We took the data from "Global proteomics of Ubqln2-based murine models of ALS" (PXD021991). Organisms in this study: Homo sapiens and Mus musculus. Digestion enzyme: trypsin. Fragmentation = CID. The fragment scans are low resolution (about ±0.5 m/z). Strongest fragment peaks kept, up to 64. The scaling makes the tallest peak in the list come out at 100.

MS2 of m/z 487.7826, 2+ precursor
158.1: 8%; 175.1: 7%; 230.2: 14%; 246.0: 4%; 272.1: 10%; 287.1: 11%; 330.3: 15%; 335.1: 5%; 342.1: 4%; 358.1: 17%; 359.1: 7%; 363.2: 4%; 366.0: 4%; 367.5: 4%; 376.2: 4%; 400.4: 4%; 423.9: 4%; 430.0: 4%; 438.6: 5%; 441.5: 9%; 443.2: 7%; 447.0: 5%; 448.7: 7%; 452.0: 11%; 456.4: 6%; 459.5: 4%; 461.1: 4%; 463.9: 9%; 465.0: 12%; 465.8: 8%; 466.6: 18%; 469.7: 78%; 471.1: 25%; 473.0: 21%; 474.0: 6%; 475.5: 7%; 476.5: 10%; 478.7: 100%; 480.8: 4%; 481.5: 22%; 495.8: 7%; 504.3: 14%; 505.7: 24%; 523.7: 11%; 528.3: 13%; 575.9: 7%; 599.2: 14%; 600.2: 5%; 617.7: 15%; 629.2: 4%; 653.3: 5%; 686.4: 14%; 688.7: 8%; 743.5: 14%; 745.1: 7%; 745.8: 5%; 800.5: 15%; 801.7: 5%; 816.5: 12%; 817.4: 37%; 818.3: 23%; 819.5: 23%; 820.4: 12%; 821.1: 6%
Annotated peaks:
- 175.1: y1 +R
- 376.2: y4 +SGG
- 504.3: y6 +GA
- 287.1: b1 +(tmt)-G
- 358.1: b2 +A
- 471.1: b3 +L
- 528.3: b4 +G
- 599.2: b5 +A
- 686.4: b6 +S
- 743.5: b7 +G
- 800.5: b8 +G
- 158.1: y1-NH3
- 272.1: y3-NH3
- 330.3: a2
- 443.2: a3
- 478.7: parent-H2O++
- 600.2: b5 M+1
- 801.7: b8 M+1
Assignment: (tmt)-GALGASGGR
How sure: leaning
Not ruled out: (tmt)-QIGASNR (doubtful)
More than one sequence is compatible with the scan.
Measured neutral mass: 973.551 Da